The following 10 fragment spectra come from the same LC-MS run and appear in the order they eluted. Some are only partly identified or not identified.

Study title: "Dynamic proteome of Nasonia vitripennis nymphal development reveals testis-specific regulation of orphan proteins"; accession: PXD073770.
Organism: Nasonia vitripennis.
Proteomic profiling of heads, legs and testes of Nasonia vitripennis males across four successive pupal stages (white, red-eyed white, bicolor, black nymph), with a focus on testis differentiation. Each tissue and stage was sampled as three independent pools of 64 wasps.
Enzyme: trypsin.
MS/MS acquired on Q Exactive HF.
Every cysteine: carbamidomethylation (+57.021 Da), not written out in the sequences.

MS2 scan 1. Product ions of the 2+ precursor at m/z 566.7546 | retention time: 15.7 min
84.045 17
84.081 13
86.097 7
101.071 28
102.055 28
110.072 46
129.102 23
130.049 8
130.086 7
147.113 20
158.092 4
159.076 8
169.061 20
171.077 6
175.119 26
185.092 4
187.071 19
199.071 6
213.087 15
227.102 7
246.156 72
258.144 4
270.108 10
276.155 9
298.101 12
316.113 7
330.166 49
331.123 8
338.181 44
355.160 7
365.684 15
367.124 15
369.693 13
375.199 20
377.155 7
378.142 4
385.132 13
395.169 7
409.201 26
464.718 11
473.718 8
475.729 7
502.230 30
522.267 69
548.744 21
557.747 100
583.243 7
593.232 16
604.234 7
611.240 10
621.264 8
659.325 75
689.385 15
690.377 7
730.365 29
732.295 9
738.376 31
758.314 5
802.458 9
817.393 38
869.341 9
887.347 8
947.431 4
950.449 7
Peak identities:
* 175.119 = y1
* 246.156 = y2
* 375.199 = y3
* 522.267 = y4
* 659.325 = y5
* 330.166 = y5^2
* 730.365 = y6
* 365.684 = y6^2
* 817.393 = y7
* 409.201 = y7^2
* 473.718 = y8^2
* 502.230 = y9^2
* 187.071 = b2
* 316.113 = b3
* 611.240 = b6
* 758.314 = b7
* 887.347 = b8
* 158.092 = y1-NH3
* 464.718 = y8-H2O^2
* 169.061 = b2-H2O
* 298.101 = b3-H2O
* 385.132 = b4-H2O
* 593.232 = b6-H2O
* 869.341 = b8-H2O
* 102.055 = a1
* 159.076 = a2
* 583.243 = a6
* 557.747 = parent-H2O^2
* 84.045 = immonium E-H2O
* 110.072 = immonium H
Best hit: EGESAHFEAR, 99%

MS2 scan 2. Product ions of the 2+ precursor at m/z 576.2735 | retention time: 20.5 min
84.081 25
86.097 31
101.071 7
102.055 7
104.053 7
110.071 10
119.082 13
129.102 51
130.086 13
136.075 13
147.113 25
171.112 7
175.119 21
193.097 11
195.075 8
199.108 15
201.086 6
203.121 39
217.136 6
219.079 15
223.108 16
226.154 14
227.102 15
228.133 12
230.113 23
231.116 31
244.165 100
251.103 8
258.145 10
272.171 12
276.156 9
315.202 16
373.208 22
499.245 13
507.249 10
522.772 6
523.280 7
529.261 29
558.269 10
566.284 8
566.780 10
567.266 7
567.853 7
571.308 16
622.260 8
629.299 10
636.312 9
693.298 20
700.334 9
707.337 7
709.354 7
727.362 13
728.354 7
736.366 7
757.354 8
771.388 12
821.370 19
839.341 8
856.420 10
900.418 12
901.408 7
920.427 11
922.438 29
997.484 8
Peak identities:
* 175.119 = y1
* 636.312 = y5
* 922.438 = y8
* 230.113 = b2
* 567.266 = parent-H2O^2
* 101.071 = immonium Q
* 102.055 = immonium E
Best hit: TQTNAEAFNR, 80%; MVVQADGQM(ox)R as its M+1 isotope, 15%
Probably mixed in: KEEAAPTPEAEPTPEK/3 at m/z 575.29, with y1 147.113, b2 258.145, y2 276.156, y3 373.208, b5 529.261, y5 571.308, b7 727.362, y7 771.388, y9 997.484

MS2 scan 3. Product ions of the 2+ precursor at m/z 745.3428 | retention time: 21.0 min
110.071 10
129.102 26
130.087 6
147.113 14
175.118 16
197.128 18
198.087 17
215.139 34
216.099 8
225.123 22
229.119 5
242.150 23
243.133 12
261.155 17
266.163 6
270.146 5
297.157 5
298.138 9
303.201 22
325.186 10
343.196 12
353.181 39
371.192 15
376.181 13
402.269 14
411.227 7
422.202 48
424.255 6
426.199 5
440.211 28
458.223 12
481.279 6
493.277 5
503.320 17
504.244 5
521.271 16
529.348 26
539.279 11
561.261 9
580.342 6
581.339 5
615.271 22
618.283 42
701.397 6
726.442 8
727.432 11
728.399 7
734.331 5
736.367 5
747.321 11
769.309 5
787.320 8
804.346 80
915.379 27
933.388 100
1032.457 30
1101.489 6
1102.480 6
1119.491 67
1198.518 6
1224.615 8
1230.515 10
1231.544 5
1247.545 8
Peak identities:
* 147.113 = y1
* 261.155 = y2
* 376.181 = y3
* 504.244 = y4
* 561.261 = y5
* 618.283 = y6
* 747.321 = y7
* 804.346 = y8
* 933.388 = y9
* 1032.457 = y10
* 1119.491 = y11
* 1247.545 = y12
* 243.133 = b2
* 371.192 = b3
* 458.223 = b4
* 129.102 = y1-H2O
* 130.087 = y1-NH3
* 787.320 = y8-NH3
* 915.379 = y9-H2O
* 1230.515 = y12-NH3
* 615.271 = y12-H2O^2
* 225.123 = b2-H2O
* 353.181 = b3-H2O
* 440.211 = b4-H2O
* 539.279 = b5-H2O
* 215.139 = a2
* 343.196 = a3
* 198.087 = internal QS-H2O
* 216.099 = internal QS
* 229.119 = internal VE
* 242.150 = internal LQ
Best hit: ELQSVEGEGGQDNK, 99%

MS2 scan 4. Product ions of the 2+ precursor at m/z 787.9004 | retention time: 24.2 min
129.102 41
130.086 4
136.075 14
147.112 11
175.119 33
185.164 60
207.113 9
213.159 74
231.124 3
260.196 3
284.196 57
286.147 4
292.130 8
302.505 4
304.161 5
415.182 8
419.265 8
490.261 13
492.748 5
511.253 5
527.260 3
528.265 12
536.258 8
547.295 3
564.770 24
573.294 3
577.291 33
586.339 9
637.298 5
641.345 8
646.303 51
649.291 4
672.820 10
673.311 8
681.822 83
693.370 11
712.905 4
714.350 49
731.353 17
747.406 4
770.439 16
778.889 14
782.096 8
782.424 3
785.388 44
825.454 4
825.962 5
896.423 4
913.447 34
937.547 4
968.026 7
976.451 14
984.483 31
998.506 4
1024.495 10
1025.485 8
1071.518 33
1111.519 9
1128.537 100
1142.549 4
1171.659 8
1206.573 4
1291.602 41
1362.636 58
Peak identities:
* 175.119 = y1
* 304.161 = y2
* 490.261 = y4
* 577.291 = y5
* 714.350 = y6
* 785.388 = y7
* 913.447 = y8
* 984.483 = y9
* 492.748 = y9^2
* 1071.518 = y10
* 536.258 = y10^2
* 1128.537 = y11
* 564.770 = y11^2
* 1291.602 = y12
* 646.303 = y12^2
* 1362.636 = y13
* 681.822 = y13^2
* 731.353 = y14^2
* 213.159 = b2
* 284.196 = b3
* 998.506 = b10
* 286.147 = y2-H2O
* 896.423 = y8-NH3
* 527.260 = y10-H2O^2
* 1111.519 = y11-NH3
* 637.298 = y12-H2O^2
* 672.820 = y13-H2O^2
* 673.311 = y13-NH3^2
* 185.164 = a2
* 778.889 = parent-H2O^2
* 292.130 = internal AYG
* 136.075 = immonium Y
Best hit: LVAYGSAQAHSSVER, 99%

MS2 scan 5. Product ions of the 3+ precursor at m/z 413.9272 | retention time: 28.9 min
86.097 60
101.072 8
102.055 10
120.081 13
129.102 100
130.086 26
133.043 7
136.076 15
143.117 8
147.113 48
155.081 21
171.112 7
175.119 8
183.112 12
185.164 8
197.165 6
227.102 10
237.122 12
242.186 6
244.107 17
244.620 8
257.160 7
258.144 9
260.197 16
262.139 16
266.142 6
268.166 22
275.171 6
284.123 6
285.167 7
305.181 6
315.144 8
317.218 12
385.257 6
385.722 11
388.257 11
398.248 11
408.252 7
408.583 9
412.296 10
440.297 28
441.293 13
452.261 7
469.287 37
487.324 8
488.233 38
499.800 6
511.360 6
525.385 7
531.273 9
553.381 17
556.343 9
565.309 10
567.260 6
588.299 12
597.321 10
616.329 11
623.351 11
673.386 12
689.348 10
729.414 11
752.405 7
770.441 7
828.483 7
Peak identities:
* 147.113 = y1
* 262.139 = y2
* 488.233 = y4
* 244.620 = y4^2
* 616.329 = y5
* 729.414 = y6
* 828.483 = y7
* 499.800 = y9^2
* 556.343 = y10^2
* 242.186 = b2
* 412.296 = b4
* 511.360 = b5
* 129.102 = y1-H2O
* 130.086 = y1-NH3
* 408.252 = parent-NH3^3
* 86.097 = immonium L/I
* 102.055 = immonium E
* 408.583 = parent-NH3^3 iso1
Best hit: KLGIVLKPEDK, 99%
Probably mixed in: QRLAPGEVLQK/3 at m/z 413.58, with y2 275.171, b2 285.167, y3 388.257, b3 398.248, b4 469.287, y4 487.324, y6 673.386, b7 752.405, y7 770.441

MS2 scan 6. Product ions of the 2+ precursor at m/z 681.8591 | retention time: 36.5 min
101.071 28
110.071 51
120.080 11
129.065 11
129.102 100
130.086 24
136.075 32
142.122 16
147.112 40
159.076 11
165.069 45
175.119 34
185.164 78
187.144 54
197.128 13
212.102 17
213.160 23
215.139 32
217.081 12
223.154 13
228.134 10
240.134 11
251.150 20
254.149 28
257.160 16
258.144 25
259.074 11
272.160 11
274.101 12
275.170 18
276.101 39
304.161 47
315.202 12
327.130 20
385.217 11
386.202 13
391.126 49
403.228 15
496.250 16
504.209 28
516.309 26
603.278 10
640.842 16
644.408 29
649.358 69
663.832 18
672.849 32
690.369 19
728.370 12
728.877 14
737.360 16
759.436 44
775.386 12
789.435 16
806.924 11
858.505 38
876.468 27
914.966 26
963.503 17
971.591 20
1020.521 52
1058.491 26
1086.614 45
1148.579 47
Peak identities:
* 147.112 = y1
* 690.369 = y6
* 789.435 = y7
* 876.468 = y8
* 963.503 = y9
* 1020.521 = y10
* 1148.579 = y12
* 215.139 = b2
* 272.160 = b3
* 129.102 = y1-H2O
* 130.086 = y1-NH3
* 197.128 = b2-H2O
* 254.149 = b3-H2O
* 187.144 = a2
* 672.849 = parent-H2O^2
Best hit: LTGAGSSVDVETVK, 99%
Probably mixed in: M(ox)QDLVDKLQQK/2 at m/z 681.36, with y2 275.170, b2 276.101, b3 391.126, y3 403.228, b4 504.209, b5 603.278, y5 644.408, y6 759.436, y7 858.505, y8 971.591, y9 1086.614

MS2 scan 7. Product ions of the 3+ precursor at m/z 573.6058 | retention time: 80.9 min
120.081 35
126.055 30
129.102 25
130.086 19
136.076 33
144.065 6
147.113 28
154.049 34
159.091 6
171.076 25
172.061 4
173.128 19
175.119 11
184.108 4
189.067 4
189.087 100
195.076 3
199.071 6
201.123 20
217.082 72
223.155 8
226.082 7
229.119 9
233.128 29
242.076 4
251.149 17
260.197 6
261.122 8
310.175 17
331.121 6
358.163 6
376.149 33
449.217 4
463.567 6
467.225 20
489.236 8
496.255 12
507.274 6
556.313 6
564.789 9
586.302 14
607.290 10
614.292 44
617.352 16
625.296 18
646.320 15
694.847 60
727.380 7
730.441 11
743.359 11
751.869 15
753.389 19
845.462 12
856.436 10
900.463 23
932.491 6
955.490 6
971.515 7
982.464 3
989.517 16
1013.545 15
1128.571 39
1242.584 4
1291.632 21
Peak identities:
* 147.113 = y1
* 310.175 = y2
* 496.255 = y3
* 625.296 = y4
* 753.389 = y5
* 900.463 = y6
* 1013.545 = y7
* 507.274 = y7^2
* 1128.571 = y8
* 564.789 = y8^2
* 1291.632 = y9
* 646.320 = y9^2
* 694.847 = y10^2
* 463.567 = y10^3
* 751.869 = y11^2
* 217.082 = b2
* 331.121 = b3
* 129.102 = y1-H2O
* 130.086 = y1-NH3
* 607.290 = y4-H2O
* 743.359 = y11-NH3^2
* 199.071 = b2-H2O
* 189.087 = a2
* 201.123 = internal DL-CO
* 229.119 = internal DL
* 233.128 = internal PY-CO
* 261.122 = internal PY
* 376.149 = internal PYD
* 489.236 = internal PYDL
* 120.081 = immonium F
* 136.076 = immonium Y
* 159.091 = immonium W
Best hit: SENPYDLFKEWYK, 99%
Probably mixed in: HLSEFLGSDLDELIK/3 at m/z 572.63, with b2 251.149, y2 260.197, b4 467.225, b5 614.292, y5 617.352, b6 727.380, y7 845.462, y8 932.491, y9 989.517

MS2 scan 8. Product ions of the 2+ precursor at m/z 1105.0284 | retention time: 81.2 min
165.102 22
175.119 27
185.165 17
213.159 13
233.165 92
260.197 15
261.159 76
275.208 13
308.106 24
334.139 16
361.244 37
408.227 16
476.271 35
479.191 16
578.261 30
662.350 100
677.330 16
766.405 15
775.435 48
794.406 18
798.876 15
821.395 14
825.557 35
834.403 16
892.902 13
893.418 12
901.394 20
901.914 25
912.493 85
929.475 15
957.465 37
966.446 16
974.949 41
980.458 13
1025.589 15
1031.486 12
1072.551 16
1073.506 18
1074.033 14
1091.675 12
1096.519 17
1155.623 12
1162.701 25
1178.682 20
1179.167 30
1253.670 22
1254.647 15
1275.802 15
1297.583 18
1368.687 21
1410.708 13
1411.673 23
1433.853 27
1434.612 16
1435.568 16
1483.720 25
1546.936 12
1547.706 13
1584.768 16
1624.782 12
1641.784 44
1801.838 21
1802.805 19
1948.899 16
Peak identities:
* 260.197 = y2
* 361.244 = y3
* 476.271 = y4
* 662.350 = y5
* 775.435 = y6
* 912.493 = y7
* 1025.589 = y8
* 1253.670 = y10
* 1368.687 = y11
* 1483.720 = y12
* 1584.768 = y13
* 1641.784 = y14
* 821.395 = y14^2
* 1801.838 = y15
* 1948.899 = y16
* 974.949 = y16^2
* 1031.486 = y17^2
* 261.159 = b2
* 408.227 = b3
* 1434.612 = b12
* 1547.706 = b13
* 1624.782 = y14-NH3
* 892.902 = y15-NH3^2
* 966.446 = y16-NH3^2
* 233.165 = a2
* 1096.519 = parent-NH3^2
* 308.106 = internal FC
Best hit: FIFCGTDDNNIHIWDTLK, 99%

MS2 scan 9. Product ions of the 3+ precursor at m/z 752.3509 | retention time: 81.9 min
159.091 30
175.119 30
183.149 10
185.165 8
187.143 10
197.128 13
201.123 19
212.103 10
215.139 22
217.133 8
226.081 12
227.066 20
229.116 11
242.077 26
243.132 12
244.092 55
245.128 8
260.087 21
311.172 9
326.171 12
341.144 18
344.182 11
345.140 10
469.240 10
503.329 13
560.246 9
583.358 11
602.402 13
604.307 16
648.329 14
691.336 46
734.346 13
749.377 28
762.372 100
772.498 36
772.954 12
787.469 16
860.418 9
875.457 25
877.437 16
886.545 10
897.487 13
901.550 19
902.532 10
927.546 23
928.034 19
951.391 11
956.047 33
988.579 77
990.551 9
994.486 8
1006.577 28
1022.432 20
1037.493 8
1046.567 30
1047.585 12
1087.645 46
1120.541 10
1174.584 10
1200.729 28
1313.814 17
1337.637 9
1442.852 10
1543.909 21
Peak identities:
* 175.119 = y1
* 604.307 = y5
* 691.336 = y6
* 762.372 = y7
* 875.457 = y8
* 1174.584 = y12
* 1337.637 = y13
* 260.087 = b3
* 242.077 = b3-H2O
* 341.144 = b4-H2O
* 560.246 = internal PFWE
* 159.091 = immonium W
Best hit: DGSVPFWEYGGNAIASSENVR, 90%
Probably mixed in: DQTGPNVTELLVSEGLVTVKR/3 at m/z 752.42, with b2 244.092, b3 345.140, y4 503.329, y7 772.498, y8 901.550, y9 988.579, y10 1087.645, y11 1200.729, y12 1313.814, y13 1442.852, y14 1543.909

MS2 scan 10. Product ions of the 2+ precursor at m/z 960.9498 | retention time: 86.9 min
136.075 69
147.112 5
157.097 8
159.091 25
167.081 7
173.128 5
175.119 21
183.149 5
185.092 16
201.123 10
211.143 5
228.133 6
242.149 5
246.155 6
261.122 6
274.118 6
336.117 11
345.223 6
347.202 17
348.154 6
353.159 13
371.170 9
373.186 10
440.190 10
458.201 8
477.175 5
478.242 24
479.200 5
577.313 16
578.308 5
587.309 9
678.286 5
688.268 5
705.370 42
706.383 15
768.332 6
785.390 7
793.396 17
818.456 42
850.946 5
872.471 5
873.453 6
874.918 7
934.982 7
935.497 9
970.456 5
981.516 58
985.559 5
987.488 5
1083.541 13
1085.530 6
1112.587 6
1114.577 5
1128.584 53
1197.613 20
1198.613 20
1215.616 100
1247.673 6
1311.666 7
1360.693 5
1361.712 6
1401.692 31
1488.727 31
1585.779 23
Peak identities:
* 175.119 = y1
* 246.155 = y2
* 347.202 = y3
* 478.242 = y4
* 577.313 = y5
* 705.370 = y6
* 818.456 = y7
* 981.516 = y8
* 1128.584 = y9
* 1215.616 = y10
* 1401.692 = y11
* 1488.727 = y12
* 1585.779 = y13
* 793.396 = y13^2
* 874.918 = y14^2
* 336.117 = b3
* 1197.613 = y10-H2O
* 688.268 = b6-H2O
* 157.097 = internal PS-CO
* 167.081 = internal PS-H2O
* 185.092 = internal PS
* 228.133 = internal QV
* 242.149 = internal IQ
* 261.122 = internal YP
* 274.118 = internal SW
* 348.154 = internal YPS
* 353.159 = internal PSW-H2O
* 371.170 = internal PSW
* 458.201 = internal PSWS
* 768.332 = internal PSWSFY
* 136.075 = immonium Y
* 159.091 = immonium W
* 1198.613 = y10-H2O iso1
Best hit: GDYPSWSFYIQVMTAR, 99%